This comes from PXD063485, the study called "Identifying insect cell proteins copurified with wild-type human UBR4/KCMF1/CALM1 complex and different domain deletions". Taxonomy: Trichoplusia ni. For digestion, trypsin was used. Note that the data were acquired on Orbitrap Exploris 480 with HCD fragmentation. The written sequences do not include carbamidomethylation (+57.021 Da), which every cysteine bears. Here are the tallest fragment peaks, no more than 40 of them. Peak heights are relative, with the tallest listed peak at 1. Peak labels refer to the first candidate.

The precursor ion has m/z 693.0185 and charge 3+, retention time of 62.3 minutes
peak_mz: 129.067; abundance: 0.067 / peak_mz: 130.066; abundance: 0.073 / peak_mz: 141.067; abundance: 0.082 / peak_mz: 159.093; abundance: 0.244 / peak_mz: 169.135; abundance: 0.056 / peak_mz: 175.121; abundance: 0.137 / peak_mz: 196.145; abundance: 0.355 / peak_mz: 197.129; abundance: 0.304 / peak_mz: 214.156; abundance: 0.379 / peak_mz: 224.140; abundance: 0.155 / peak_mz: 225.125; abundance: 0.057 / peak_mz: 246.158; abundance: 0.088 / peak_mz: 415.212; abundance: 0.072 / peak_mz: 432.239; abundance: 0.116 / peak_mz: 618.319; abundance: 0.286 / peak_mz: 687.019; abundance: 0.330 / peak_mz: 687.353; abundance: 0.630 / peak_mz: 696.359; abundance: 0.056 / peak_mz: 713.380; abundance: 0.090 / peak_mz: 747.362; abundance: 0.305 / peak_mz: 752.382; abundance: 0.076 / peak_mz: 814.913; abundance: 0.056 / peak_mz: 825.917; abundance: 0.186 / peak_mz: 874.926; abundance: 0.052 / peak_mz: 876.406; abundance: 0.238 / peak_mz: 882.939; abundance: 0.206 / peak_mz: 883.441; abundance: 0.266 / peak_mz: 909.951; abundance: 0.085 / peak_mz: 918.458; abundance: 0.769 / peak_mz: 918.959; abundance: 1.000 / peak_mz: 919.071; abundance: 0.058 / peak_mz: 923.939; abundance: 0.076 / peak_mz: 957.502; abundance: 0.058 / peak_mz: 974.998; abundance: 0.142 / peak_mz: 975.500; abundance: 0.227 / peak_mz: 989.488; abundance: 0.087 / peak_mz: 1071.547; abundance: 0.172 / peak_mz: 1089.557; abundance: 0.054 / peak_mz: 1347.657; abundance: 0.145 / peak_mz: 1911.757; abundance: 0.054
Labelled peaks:
175.121	y1
246.158	y2
432.239	y3
618.319	y4
747.362	y5
876.406	y6
989.488	y7
1347.657	y10
752.382	y11^2
825.917	y12^2
882.939	y13^2
918.458	y14^2
974.998	y15^2
415.212	y3-17
909.951	y14-17^2
224.140	b2-18
225.125	b2-17
713.380	b6-17
957.502	b8-17
1071.547	b9-17
214.156	a2
687.019	prec-18^3
687.353	prec-17^3
159.093	immonium W
883.441	y13^2 13C
918.959	y14^2 13C
975.500	y15^2 13C
Possible sequences:
1. QLANFRPFNLEEWWAR	very high
PTMs: none
Formula: C98H137N27O24
Monoisotopic mass: 2076.0330 Da
Precursor error: +0.3 ppm
Explained intensity: 83%
Cleavages seen: 13 of 15
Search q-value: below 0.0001
Protein: Uncharacterized protein LOC113497541 isoform X1 (LOC113497541, A0A7E5VXT7)
Taxon: Trichoplusia ni
Order not shown by the fragments: P7-N9